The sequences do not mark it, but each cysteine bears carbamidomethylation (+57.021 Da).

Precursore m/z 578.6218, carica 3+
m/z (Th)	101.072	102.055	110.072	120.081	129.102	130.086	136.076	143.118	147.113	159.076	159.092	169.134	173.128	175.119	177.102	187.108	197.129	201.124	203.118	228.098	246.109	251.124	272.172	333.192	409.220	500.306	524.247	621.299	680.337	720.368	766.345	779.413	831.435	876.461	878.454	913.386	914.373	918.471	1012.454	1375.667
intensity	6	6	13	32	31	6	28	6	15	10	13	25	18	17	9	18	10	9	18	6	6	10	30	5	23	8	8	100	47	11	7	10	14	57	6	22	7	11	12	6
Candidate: TGSLAAEWSPSKGEWK (prob. 0.90)
Modified residues: none; Chemical formula: C78H116N20O25; Monoisotopic mass: 1732.8420 Da; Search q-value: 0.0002; From protein: Archaic translocase outer mitochondrial membrane 40 (Tb09.211.1240, Q38E31); Observed mass: 1732.844 Da; Order taken from the database: T1-G2, A5-W8, P10-E14
Fragment ions:
- 102.055: imm. E
- 129.102: y1-H2O
- 130.086: y1-NH3
- 147.113: y1
- 159.076: b2
- 159.092: imm. W
- 228.098: b3-H2O
- 246.109: b3
- 251.124: y4-H2O^2+
- 333.192: y2
- 831.435: y7
- 918.471: y8
- 1375.667: y12

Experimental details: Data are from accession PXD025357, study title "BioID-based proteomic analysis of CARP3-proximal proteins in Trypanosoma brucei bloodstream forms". The analysed material came from Trypanosoma brucei. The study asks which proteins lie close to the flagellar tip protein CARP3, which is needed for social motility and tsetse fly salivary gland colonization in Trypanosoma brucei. The sample: material: cells; time: bloodstream form. Peptides were generated by digestion with trypsin. MS instrument: Q Exactive. The software merged each recognised isotope cluster into one peak at charge 1.